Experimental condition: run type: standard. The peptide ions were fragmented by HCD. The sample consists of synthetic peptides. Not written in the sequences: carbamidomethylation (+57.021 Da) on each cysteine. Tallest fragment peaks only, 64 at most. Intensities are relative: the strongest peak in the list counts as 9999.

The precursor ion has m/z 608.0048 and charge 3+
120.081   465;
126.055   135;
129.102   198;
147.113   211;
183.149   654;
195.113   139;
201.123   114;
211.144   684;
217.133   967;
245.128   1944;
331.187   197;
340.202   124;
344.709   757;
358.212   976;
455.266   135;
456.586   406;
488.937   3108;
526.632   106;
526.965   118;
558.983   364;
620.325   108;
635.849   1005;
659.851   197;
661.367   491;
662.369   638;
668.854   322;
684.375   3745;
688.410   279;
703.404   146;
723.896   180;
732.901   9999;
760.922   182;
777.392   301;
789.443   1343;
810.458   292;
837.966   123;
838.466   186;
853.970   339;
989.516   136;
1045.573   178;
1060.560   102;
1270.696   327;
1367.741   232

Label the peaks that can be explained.
- 147.113: y1
- 688.410: y7
- 344.709: y7^2
- 989.516: y9
- 1060.560: y10
- 1270.696: y12
- 635.849: y12^2
- 1367.741: y13
- 684.375: y13^2
- 732.901: y14^2
- 488.937: y14^3
- 789.443: y15^2
- 526.632: y15^3
- 837.966: y16^2
- 558.983: y16^3
- 245.128: b2
- 358.212: b3
- 455.266: b4
- 129.102: y1-H2O
- 723.896: y14-H2O^2
- 340.202: b3-H2O
- 217.133: a2
- 183.149: int. PL-CO
- 195.113: int. PP
- 201.123: int. SL
- 211.144: int. PL
- 662.369: int. PPPLAW
- 120.081: immonium F
- 526.965: y15^3+i
- 838.466: y16^2+i

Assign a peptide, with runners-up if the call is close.
FPLPPPLAWDARGGSLK - confident, 99%